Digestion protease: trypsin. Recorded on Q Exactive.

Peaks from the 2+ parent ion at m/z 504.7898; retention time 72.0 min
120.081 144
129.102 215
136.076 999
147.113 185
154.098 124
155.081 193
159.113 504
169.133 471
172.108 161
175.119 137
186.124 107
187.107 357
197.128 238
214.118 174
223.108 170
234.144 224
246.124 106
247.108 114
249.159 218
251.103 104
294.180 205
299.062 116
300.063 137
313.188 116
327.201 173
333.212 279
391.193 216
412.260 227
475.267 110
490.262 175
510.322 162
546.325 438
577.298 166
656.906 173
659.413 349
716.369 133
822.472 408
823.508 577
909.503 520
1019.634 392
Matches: {"VSYINVVSK": "99%"}
Formula: C46H77N11O14
Monoisotopic mass: 1007.5651 Da
Intensity explained: 55%
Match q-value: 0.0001
Matched peaks: Y immonium at 136.08 | y8 at 909.50 | a2 at 159.11 | y5 at 546.33 | y7 at 822.47 | b2 at 187.11 | y6 at 659.41 | y3 at 333.21 | y2 at 234.14 | y1-H2O at 129.10 | y1 at 147.11 | int NV at 214.12 | int INV at 327.20 | int SY-CO at 223.11 | b5 at 577.30 | int NVV at 313.19 | int NV-CO at 186.12 | int SY at 251.10